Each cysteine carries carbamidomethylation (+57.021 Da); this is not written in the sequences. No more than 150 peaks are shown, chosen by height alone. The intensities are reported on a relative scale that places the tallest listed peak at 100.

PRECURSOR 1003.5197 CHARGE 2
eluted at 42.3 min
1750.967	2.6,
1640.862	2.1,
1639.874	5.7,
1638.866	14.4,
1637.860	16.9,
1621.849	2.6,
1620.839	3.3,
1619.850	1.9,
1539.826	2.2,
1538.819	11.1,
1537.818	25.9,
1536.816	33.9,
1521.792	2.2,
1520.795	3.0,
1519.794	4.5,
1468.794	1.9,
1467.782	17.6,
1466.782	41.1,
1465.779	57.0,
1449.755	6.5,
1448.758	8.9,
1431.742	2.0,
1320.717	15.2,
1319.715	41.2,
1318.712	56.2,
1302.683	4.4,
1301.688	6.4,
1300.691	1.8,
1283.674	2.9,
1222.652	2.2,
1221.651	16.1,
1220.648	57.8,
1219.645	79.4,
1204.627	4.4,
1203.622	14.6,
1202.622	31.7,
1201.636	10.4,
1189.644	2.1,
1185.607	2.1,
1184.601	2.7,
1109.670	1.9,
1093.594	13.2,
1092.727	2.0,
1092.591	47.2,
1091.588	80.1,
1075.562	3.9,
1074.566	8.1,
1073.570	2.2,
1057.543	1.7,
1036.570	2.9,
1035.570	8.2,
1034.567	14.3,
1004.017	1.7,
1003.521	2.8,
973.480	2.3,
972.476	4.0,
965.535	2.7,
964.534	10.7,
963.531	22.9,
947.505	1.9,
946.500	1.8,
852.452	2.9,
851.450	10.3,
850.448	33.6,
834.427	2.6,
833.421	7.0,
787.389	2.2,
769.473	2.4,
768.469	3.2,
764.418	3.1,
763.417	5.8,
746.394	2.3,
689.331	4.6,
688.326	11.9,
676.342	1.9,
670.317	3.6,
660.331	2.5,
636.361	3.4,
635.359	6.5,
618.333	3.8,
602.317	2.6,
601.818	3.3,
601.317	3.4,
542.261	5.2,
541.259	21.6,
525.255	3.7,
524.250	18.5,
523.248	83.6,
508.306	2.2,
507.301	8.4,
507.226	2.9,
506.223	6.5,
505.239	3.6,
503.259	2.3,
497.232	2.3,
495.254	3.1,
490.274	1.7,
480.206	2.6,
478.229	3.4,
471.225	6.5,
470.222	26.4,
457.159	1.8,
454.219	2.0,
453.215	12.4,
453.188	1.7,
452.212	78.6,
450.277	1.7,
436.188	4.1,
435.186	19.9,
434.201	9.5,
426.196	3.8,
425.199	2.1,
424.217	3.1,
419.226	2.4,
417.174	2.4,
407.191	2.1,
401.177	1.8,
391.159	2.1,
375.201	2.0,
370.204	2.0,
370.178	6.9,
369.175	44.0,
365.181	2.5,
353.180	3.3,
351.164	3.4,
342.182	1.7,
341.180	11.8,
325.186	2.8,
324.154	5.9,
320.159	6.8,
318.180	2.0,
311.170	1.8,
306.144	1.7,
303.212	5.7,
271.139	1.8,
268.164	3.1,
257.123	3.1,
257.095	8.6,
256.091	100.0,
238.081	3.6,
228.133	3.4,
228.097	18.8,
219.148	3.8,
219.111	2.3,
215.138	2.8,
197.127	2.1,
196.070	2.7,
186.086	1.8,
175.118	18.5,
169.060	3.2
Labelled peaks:
175.118: y1
186.086: int QG
197.127: int LT-H2O
215.138: int LT
219.111: int AF
228.097: a2
228.133: int NL
238.081: b2-H2O
256.091: b2
257.095: b2 isotope
257.123: int QQ
303.212: y2
318.180: int AFV
320.159: int TAF
341.180: a3
342.182: a3 isotope
351.164: b3-H2O
369.175: b3
370.178: b3 isotope
370.204: int QGAI
375.201: int FVQ
401.177: int SQQG
419.226: int TAFV
450.277: y3
452.212: b4-H2O
453.215: b4-H2O isotope
454.219: b4-H2O 2nd isotope
470.222: b4
471.225: b4 isotope
490.274: y4-NH3
507.301: y4
508.306: y4 isotope
523.248: b5-H2O
524.250: b5-H2O isotope
525.255: b5-H2O 2nd isotope
541.259: b5
542.261: b5 isotope
601.317: y11-H2O++
601.818: y11-H2O++ isotope
602.317: y11-H2O++ 2nd isotope
618.333: y5-NH3
635.359: y5
636.361: y5 isotope
660.331: a6
670.317: b6-H2O
688.326: b6
689.331: b6 isotope
746.394: y6-NH3
763.417: y6
764.418: y6 isotope
787.389: b7
833.421: y7-NH3
834.427: y7-NH3 isotope
850.448: y7
851.450: y7 isotope
852.452: y7 2nd isotope
946.500: y8-NH3
947.505: y8-NH3 isotope
963.531: y8
964.534: y8 isotope
965.535: y8 2nd isotope
972.476: b9
973.480: b9 isotope
1003.521: p++
1004.017: p++ isotope
1034.567: y9
1035.570: y9 isotope
1036.570: y9 2nd isotope
1073.570: y10-H2O
1074.566: y10-NH3
1075.562: y10-NH3 isotope
1091.588: y10
1092.591: y10 isotope
1093.594: y10 2nd isotope
1201.636: y11-H2O
1202.622: y11-NH3
1203.622: y11-NH3 isotope
1204.627: y11-NH3 2nd isotope
1219.645: y11
1220.648: y11 isotope
1221.651: y11 2nd isotope
1222.652: y11 3rd isotope
1301.688: y12-NH3
1302.683: y12-NH3 isotope
1318.712: y12
1319.715: y12 isotope
1320.717: y12 2nd isotope
1448.758: y13-NH3
1449.755: y13-NH3 isotope
1465.779: y13
1466.782: y13 isotope
1467.782: y13 2nd isotope
1468.794: y13 3rd isotope
1519.794: y14-NH3
1520.795: y14-NH3 isotope
1521.792: y14-NH3 2nd isotope
1536.816: y14
1537.818: y14 isotope
1538.819: y14 2nd isotope
1539.826: y14 3rd isotope
1619.850: y15-H2O
1620.839: y15-NH3
1621.849: y15-NH3 isotope
1637.860: y15
1638.866: y15 isotope
1639.874: y15 2nd isotope
What it could be:
1) (+26)-DNLTAFVQGAISQQGFKR - strong
Modifications: an acetaldehyde adduct on the N-terminus; Monoisotopic mass: 2005.0381 Da; Error: -6.6 ppm; Source protein: SusC-like TonB-dependent receptor (Fjoh_0736, A5FLZ8); Residues: 590-607; Precursor neutral mass: 2005.025 Da

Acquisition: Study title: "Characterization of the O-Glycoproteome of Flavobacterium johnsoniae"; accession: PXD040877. Organism of origin: Flavobacterium johnsoniae UW101. Experimental condition: strain: UW101; material: soluble fraction; extract: SDS-PAGE gel bands, trypsin digest. Proteins were digested with trypsin. Instrument | Orbitrap Fusion Lumos.